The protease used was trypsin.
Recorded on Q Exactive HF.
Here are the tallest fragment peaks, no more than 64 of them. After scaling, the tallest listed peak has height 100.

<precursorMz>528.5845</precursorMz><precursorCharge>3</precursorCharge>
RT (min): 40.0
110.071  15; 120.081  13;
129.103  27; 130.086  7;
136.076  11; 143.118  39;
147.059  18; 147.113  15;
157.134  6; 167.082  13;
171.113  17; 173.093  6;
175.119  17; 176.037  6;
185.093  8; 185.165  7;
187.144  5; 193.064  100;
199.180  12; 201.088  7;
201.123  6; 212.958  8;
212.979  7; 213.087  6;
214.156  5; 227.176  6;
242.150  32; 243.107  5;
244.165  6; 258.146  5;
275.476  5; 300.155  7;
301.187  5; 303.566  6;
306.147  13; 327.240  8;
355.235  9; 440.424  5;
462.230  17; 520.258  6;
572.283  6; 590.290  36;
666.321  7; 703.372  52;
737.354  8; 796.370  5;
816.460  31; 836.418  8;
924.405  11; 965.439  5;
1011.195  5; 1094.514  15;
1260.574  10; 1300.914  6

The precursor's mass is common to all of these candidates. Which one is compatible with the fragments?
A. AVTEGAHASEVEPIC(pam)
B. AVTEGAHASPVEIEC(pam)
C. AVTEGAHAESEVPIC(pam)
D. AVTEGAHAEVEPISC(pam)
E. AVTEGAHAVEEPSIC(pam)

Select E (AVTEGAHAVEEPSIC(pam)). Per candidate, the matched b and y ions number 5 for A, 4 for B, 5 for C, 5 for D and 7 for E.

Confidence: 0.99
Assigned peaks: 193.064 y(1) | 143.118 a(2) | 171.113 b(2) | 110.071 Imm-H | 1094.514 b(11) | 306.147 y(2) | 1260.574 b(13)-H2O | 737.354 b(8) | 836.418 b(9) | 666.321 b(7) | 300.155 int AVE | 244.165 a(3)